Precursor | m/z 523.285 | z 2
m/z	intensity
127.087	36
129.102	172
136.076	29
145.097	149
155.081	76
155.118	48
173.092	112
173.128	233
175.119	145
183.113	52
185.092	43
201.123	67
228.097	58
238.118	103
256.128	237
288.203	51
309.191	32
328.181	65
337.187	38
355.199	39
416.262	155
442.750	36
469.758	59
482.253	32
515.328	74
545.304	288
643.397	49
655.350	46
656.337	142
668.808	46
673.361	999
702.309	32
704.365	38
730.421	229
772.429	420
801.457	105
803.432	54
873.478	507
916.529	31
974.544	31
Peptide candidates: {"ATTVQEQLR": 0.99}
Modifications: none
Share of listed intensity explained: 74%
Cleavages seen: 7 of 8
Organism: Mus musculus
Cleavage: one end was not made by the enzyme
Residues whose order the peaks leave open: A1-T2
Interpreted peaks:
175.119: y1
288.203: y2
416.262: y3
545.304: y4
673.361: y5
337.187: y5++
772.429: y6
873.478: y7
173.092: b2
655.350: y5-H2O
656.337: y5-NH3
328.181: y5-H2O++
155.081: b2-H2O
256.128: b3-H2O
355.199: b4-H2O
145.097: a2
173.128: internal TV-CO
183.113: internal TV-H2O
201.123: internal TV

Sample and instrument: Derived from Mus musculus. Proteins were cut into peptides with trypsin. The measurements used Orbitrap Exploris 480 as the mass spectrometer and HCD for fragmentation.